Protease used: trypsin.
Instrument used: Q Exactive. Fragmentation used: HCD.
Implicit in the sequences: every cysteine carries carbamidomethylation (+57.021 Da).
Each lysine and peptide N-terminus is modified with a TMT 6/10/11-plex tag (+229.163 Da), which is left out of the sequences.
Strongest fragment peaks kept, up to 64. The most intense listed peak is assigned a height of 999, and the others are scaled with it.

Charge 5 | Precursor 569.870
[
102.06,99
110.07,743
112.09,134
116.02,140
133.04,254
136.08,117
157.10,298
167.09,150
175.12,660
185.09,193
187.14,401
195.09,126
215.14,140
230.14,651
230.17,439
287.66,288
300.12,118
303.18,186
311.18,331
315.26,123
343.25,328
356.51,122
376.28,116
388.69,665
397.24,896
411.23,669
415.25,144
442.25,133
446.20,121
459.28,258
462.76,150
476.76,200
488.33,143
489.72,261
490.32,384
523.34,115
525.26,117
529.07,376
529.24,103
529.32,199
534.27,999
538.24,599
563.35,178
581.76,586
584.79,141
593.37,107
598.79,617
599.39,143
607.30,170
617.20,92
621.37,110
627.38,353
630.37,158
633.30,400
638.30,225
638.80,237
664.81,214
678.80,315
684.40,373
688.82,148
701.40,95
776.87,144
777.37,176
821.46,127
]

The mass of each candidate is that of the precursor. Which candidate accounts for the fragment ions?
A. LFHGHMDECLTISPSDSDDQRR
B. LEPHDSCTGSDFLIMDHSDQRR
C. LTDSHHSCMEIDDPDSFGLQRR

Answer A: LFHGHMDECLTISPSDSDDQRR. Number of matched b and y ions: 22 for A, 5 for B and 4 for C.

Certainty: 99%
Labelled peaks:
175.12	y1
459.28	y3
230.14	y3++
287.66	y4++
388.69	y6++
446.20	y7++
489.72	y8++
538.24	y9++
581.76	y10++
638.30	y11++
688.82	y12++
343.25	b1
490.32	b2
627.38	b3
684.40	b4
821.46	b5
411.23	b5++
476.76	b6++
534.27	b7++
356.51	b7+++
598.79	b8++
678.80	b9++
442.25	y3-NH3
529.24	y9-H2O++
525.26	b7-H2O++
776.87	b11-H2O++
315.26	a1
599.39	a3
157.10	SP-CO internal
167.09	HG-CO internal
185.09	SP internal
187.14	LT-CO internal
195.09	HG internal
215.14	LT internal
300.12	PSD internal
617.20	PSDSDD internal
102.06	imm(E)
110.07	imm(H)
112.09	imm(R-NH3)
133.04	imm(C(cam))
230.17	tag ion
638.80	y11++ 13C
777.37	b11-H2O++ 13C